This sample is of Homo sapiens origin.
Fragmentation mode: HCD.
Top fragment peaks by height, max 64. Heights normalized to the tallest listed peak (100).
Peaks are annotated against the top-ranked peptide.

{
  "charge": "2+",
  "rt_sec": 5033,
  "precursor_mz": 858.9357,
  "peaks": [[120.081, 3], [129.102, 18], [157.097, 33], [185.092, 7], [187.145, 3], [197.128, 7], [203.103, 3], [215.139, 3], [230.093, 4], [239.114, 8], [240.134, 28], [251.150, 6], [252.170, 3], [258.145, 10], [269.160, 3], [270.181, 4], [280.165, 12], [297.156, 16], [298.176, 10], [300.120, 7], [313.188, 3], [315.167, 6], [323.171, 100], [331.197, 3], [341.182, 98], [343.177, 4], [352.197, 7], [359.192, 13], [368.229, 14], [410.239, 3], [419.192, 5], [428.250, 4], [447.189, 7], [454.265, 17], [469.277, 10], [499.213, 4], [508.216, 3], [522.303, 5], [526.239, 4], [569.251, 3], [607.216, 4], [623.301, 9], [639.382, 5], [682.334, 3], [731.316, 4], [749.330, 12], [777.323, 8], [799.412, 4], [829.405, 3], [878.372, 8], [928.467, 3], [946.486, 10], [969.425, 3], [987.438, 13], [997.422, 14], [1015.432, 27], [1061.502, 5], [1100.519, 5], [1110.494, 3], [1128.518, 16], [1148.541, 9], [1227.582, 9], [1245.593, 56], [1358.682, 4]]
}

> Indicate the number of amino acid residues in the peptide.
15 residues long.

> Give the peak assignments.
y(3) 368.229 | y(4) 469.277 | y(6) 639.382 | y(7) 799.412 | y(8) 946.486 | y(9) 1061.502 | y(10) 1148.541 | y(11) 1245.593 | y(11) 2+ 623.301 | y(12) 1358.682 | b(1) 157.097 | b(2) 258.145 | b(3) 359.192 | y(8)-H2O 928.467 | y(11)-H2O 1227.582 | b(2)-H2O 240.134 | b(3)-H2O 341.182 | b(4)-H2O 454.265 | a(1) 129.102 | a(3) 331.197 | int PS 185.092 | int TL-CO 187.145 | int TL-H2O 197.128 | int TT 203.103 | int TL 215.139 | int TH 239.114 | int HL 251.150 | int LPS-H2O 280.165 | int LPS 298.176 | int PSD 300.120 | int LTH 352.197 | int PSDF 447.189 | int PSDFC(cam) 607.216 | immonium F 120.081

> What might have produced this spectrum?
(carb)-LTTLPSDFC(cam)GLTHLV
Posterior probability: 99%

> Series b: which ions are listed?
b1, b2 and b3.